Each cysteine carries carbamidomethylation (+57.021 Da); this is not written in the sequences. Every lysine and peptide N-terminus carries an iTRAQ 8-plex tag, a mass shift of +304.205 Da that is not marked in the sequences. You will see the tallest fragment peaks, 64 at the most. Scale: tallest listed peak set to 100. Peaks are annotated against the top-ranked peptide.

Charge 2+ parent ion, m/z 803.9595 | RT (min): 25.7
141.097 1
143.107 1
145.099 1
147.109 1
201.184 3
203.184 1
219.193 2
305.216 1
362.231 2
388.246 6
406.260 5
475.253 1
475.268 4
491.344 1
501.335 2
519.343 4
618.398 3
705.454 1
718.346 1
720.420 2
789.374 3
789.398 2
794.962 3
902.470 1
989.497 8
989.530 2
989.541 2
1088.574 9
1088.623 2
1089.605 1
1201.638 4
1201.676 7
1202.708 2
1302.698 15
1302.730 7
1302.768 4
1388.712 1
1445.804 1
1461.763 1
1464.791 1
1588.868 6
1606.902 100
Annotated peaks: 475.268 = y5, 718.346 = y7, 789.374 = y8, 902.470 = y9, 989.497 = y10, 1088.574 = y11, 1201.638 = y12, 406.260 = b1, 519.343 = b2, 705.454 = b4, 501.335 = b2-H2O, 491.344 = a2, 794.962 = precursor-H2O++, 1606.902 = precursor
Plausible peptides: {"TIVSLANEAATGR": 0.99}
Modified residues: only the fixed ones; Chemical formula: C61[13C]7H119N20[15N]O23; Calculated monoisotopic mass: 1605.8993 Da; Precursor mass error: +3.2 ppm; Backbone bonds with an ion: 7 of 12; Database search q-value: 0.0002; Observed mass: 1605.904 Da

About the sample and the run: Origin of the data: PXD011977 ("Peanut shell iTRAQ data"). In terms of species, the sample is from Arachis hypogaea. Recorded for this sample: run type: fraction series; material: shell; extract: high-pH reversed-phase peptide fraction; itraq channels: mixed treatment conditions. Digestion enzyme: trypsin. Tandem mass spectra were obtained on TripleTOF 5600.